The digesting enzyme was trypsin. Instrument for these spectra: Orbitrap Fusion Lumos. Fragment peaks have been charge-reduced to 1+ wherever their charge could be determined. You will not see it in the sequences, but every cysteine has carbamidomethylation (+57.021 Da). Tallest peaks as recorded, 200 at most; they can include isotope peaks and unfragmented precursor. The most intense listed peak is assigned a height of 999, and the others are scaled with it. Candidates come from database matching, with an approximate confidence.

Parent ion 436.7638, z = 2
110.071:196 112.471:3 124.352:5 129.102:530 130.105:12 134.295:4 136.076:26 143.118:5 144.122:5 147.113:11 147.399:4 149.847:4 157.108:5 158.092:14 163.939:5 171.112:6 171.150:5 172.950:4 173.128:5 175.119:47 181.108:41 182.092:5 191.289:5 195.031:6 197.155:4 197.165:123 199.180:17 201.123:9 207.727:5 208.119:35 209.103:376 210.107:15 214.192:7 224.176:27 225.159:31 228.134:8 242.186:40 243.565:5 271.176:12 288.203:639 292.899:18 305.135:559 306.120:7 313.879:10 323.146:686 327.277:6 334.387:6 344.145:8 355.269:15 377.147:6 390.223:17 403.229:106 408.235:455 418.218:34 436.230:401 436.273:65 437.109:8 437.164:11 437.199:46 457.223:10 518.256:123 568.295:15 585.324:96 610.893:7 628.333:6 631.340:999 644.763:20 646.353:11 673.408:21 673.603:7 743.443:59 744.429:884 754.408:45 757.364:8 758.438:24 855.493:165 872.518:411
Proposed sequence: KILDDLR
Probability correct: 99%
Formula: C38H69N11O12
Calculated mass: 871.5127 Da
Precursor mass error: +0.4 ppm
Cleavages seen: 6 of 6
Observed mass: 871.513 Da
Assignments:
175.12	y1
288.20	y2
403.23	y3
518.26	y4
631.34	y5
744.43	y6
242.19	b2
355.27	b3
585.32	b5
157.11	y1-H2O
158.09	y1-NH3
271.18	y2-NH3
224.18	b2-H2O
225.16	b2-NH3
568.30	b5-NH3
214.19	a2
327.28	a3
872.52	p
344.15	int. LDD